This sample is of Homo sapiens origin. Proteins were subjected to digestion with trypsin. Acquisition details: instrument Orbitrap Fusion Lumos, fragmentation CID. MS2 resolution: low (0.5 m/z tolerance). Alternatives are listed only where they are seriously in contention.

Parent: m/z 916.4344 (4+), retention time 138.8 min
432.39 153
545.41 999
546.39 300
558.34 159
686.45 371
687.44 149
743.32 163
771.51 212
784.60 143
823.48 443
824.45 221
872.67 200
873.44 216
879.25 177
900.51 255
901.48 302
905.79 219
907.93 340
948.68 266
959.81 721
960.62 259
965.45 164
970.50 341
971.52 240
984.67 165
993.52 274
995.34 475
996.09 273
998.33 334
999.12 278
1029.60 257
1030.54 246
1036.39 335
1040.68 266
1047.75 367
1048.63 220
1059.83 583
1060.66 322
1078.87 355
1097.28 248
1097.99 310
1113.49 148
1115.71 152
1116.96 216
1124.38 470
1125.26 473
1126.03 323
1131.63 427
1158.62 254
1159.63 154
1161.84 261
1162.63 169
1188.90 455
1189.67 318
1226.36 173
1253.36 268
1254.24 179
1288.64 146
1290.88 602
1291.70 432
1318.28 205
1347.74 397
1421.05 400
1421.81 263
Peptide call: (+229.16)-TTIPEEEEEEEEAAGVVVEEELFHQQGTPR, carrying a sodium ion in place of a proton (+21.982 Da) at an undetermined site
Estimated confidence: 40%
Alternatives: none in contention
Measured neutral mass: 3661.708 Da
Assigned peaks:
432.39 → b2+
545.41 → b3+
546.39 → b3+ 13C
558.34 → y5+
686.45 → y6+
687.44 → y6+ 13C
771.51 → b5+
823.48 → y7+
824.45 → y7+ 13C
900.51 → b6+
948.68 → y17++ or b15++
970.50 → y8+
971.52 → y8+ 13C
998.33 → b16++
1029.60 → b7+
1047.75 → b17++
1059.83 → y19++
1097.28 → b18++
1124.38 → y20++
1158.62 → b8+
1159.63 → b8+ 13C
1161.84 → b19++
1188.90 → y21++
1226.36 → b20++
1253.36 → y22++
1290.88 → b21++
1421.05 → b23++